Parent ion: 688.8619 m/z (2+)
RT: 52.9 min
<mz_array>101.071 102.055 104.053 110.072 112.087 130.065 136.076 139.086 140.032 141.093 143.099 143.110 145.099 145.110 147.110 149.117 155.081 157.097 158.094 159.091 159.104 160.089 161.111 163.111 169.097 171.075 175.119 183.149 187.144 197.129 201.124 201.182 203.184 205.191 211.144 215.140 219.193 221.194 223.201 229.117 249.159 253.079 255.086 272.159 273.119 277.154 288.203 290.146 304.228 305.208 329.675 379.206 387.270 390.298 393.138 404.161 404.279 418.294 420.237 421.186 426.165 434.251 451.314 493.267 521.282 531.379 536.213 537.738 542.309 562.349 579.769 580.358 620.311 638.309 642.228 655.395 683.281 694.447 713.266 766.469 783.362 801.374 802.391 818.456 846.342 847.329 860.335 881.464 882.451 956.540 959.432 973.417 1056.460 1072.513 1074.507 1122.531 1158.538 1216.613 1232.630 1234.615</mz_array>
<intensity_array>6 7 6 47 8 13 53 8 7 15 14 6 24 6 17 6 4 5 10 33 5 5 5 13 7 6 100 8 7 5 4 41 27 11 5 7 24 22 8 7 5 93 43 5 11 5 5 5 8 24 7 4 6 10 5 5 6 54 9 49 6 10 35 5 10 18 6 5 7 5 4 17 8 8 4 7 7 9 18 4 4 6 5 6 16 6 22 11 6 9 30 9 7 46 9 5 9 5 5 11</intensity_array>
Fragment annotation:
* 175.119 = y1
* 418.294 = b1
* 136.076 = imm. Y
* 421.186 = y3
* 959.432 = y7
* 531.379 = b2
* 846.342 = y6
* 273.119 = y2-NH3
* 390.298 = a1
* 158.094 = y1-NH3
* 956.540 = b5
* 694.447 = b3
* 112.087 = imm. R-NH3
* 683.281 = y5
* 426.165 = internal-YFD
* 104.053 = imm. M
* 536.213 = y4
* 290.146 = y2
* 404.161 = y3-NH3
Putative IDs:
1. (+304.21)-LLYFDMDR (0.99)
Molecular formula: C56[13C]7H97N14[15N]O17S | Explained intensity: 30% | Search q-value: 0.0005 | Protein: Glutathione S-transferase (C7M84_001748, A0A423TSV0) | Residues: 129-136

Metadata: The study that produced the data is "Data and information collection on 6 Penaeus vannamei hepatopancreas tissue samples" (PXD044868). organism=Penaeus vannamei. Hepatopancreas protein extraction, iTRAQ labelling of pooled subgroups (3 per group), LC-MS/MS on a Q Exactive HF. Recorded for this sample: material: hepatopancreas; treatment: white spot syndrome virus infection; time: 12 h post infection. Proteins were proteolysed with trypsin. Recorded on Q Exactive HF.